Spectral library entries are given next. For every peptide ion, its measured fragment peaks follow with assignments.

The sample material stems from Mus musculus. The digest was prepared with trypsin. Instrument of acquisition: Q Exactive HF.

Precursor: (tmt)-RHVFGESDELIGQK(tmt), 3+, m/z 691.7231
(120.081 8) = imm(F); (136.076 11); (173.150 5)
(175.119 16); (188.160 6); (230.170 74) = cleaved tag
(248.181 8); (317.202 12); (344.249 9)
(371.240 8); (376.276 49) = y(1); (386.272 8) = b(1)
(416.270 9); (464.272 13); (478.269 12) = b(6)++
(487.307 6) = y(2)-NH3; (504.334 13) = y(2); (506.304 14) = b(2)-NH3
(518.785 8); (543.306 13); (544.329 18) = y(3)-NH3
(561.356 76) = y(3); (568.319 7); (570.292 6) = b(8)-H2O++
(570.784 7) = b(8)-NH3++; (579.298 100) = b(8)++; (605.372 12) = b(3)-NH3
(629.822 21); (643.820 37) = b(9)++; (673.444 7)
(674.440 21) = y(4); (686.364 7); (752.439 5) = b(4)-NH3
(787.525 6) = y(5); (822.418 6); (937.446 15)
(1157.589 24) = b(8); (1258.636 6) = a(9); (1286.631 10) = b(9)
(1371.719 5)
Conf.: 0.99

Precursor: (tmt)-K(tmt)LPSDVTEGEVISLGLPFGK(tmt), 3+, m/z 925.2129
(173.129 6) = int VT-CO; (173.150 7); (175.119 8)
(201.123 8) = int VT; (217.133 9); (226.119 6)
(230.170 80) = cleaved tag; (248.181 10); (258.090 7)
(258.145 7) = int SLG; (313.244 8); (339.213 7) = y(4)++
(350.760 7) = b(2)++; (371.175 6); (376.275 21) = y(1)
(433.297 37) = y(2); (500.315 95) = b(5)++; (549.850 19) = b(6)++
(580.366 20) = y(3); (587.428 23) = b(1); (588.310 11)
(591.368 7) = b(7)-H2O++; (600.373 24) = b(7)++; (650.897 6)
(655.889 6) = b(8)-H2O++; (664.895 28) = b(8)++; (677.418 100) = y(4)
(693.406 40) = b(9)++; (700.511 18) = b(2); (743.930 22)
(757.425 6); (757.927 81) = b(10)++; (790.502 6) = y(5)
(793.463 6); (807.461 26) = b(11)++; (847.524 18) = y(6)
(961.474 7); (999.624 17) = b(5); (1047.639 7) = y(8)
(1098.695 6) = b(6)
Conf.: 0.99